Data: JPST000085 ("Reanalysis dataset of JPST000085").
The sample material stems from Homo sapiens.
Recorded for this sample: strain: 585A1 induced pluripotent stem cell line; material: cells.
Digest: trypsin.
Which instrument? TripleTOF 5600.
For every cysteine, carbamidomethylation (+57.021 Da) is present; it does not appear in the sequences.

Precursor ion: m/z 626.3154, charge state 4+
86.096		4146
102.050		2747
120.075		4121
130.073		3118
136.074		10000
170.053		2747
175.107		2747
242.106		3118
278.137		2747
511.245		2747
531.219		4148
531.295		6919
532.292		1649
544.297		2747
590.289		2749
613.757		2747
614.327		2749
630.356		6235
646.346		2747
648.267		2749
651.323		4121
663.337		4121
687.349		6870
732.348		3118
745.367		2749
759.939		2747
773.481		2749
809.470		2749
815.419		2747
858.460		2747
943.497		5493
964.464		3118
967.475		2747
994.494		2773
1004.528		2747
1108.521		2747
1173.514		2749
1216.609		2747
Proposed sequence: FATLTELVEYYTQQQGVLQDR
Confidence: fairly high, 90%
Modifications: none
Formula: C112H172N28O37
Precursor mass error: -4.5 ppm
Intensity explained: 30%
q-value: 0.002
Protein: Tyrosine-protein phosphatase non-receptor type 6 (PTPN6, P29350)
Neutral mass: 2501.232 Da
Ions assigned:
86.096,L/I immonium
136.074,Y immonium
531.295,y(4)
630.356,y(5)
663.337,b(6)
943.497,y(8)
1004.528,b(9)